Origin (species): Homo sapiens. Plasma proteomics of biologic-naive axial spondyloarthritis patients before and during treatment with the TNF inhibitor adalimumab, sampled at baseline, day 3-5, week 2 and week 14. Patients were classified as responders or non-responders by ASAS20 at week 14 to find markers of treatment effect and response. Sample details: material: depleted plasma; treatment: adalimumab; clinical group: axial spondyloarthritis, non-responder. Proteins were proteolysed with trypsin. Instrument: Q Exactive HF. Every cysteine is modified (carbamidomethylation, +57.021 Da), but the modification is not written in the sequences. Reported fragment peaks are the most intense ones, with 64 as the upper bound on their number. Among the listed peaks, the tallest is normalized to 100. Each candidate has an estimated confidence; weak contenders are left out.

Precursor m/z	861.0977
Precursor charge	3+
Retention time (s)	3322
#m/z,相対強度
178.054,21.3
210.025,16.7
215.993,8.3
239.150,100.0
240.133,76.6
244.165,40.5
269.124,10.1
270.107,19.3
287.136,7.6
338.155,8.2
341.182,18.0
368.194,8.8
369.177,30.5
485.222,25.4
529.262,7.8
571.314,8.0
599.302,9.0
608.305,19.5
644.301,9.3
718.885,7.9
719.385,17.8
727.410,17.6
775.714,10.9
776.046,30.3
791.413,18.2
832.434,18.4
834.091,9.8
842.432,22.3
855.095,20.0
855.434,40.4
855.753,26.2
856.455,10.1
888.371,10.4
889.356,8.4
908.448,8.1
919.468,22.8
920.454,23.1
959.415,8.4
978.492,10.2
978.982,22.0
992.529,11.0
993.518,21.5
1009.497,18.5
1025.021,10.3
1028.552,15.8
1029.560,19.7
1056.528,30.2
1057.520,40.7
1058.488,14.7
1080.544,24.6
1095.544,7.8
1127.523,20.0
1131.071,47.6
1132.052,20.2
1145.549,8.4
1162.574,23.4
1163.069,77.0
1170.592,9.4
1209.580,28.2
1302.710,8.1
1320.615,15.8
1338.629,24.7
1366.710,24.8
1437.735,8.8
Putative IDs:
  QKPDGVFQEDAPVIHQ[+0.9840]EM[+15.9949]IGGLR	90%
Molecular formula: C112H177N31O37S
Monoisotopic mass: 2580.2642 Da
Precursor mass error: +2.7 ppm
Explained intensity: 50%
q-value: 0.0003
Order taken from the database: Q1-K2, P3-V6, F7-D10, P12-V13, E17-R23
Peak identities:
mz,ion
239.150,b(2)-H2O
240.133,b(2)-NH3
270.107,int. PDG
341.182,int. KPD
369.177,int. PDGV
529.262,y(9) 2+
608.305,b(6)-NH3
719.385,y(13) 2+
727.410,y(7)-CH4SO
775.714,y(21) 3+
791.413,y(7)
855.095,p-H2O 3+
855.434,p-NH3 3+
856.455,y(8)-CH4SO
920.454,y(8)
978.982,y(17) 2+
993.518,y(9)-CH4SO
1057.520,y(9)
1131.071,y(21)-CH4SO 2+
1163.069,y(21) 2+
1170.592,y(10)
1366.710,y(12)